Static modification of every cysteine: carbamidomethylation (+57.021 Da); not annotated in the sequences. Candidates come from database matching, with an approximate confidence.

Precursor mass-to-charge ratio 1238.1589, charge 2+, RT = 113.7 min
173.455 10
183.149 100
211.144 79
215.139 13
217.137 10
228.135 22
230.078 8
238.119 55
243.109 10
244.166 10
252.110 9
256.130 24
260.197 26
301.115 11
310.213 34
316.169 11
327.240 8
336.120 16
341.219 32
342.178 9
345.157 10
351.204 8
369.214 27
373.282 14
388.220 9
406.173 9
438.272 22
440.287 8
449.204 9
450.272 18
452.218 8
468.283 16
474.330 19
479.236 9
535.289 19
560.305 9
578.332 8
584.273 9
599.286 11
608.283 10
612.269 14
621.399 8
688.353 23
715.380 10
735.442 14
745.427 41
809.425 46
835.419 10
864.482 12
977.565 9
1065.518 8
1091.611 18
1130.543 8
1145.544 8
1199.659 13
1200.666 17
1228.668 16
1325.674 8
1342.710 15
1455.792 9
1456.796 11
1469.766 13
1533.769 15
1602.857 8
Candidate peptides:
1. GTPIVQNYFLNHNIENFTLLK	near certain, 99%
Mods: none
Chemical formula: C115H175N29O32
Theoretical neutral mass: 2474.2958 Da
Backbone bonds with an ion: 15 of 20
Protein's organism: Fusobacterium nucleatum
Measured neutral mass: 2474.303 Da
Order not shown by the fragments: G1-P3, Q6-Y8, L20-K21
Ion assignments:
a3 228.135
b3-18 238.119
b3 256.130
y2 260.197
PIV internal 310.213
a4 341.219
VQN internal 342.178
b4-18 351.204
b4 369.214
y3 373.282
QNY internal 406.173
PIVQ internal 438.272
a5 440.287
b5-18 450.272
b5 468.283
y4 474.330
LNHN internal 479.236
b6-18 578.332
y5 621.399
PIVQNY internal 715.380
y6 735.442
y7 864.482
y8 977.565
y9 1091.611
y10 1228.668
y11 1342.710
y12 1455.792
y12+i 1456.796
y13 1602.857

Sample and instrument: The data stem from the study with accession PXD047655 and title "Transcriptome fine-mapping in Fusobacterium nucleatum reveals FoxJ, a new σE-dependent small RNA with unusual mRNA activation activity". Origin (species): Fusobacterium nucleatum subsp. nucleatum ATCC 23726. Enzyme used for proteolysis: trypsin. Data were collected with HCD fragmentation on Orbitrap Fusion.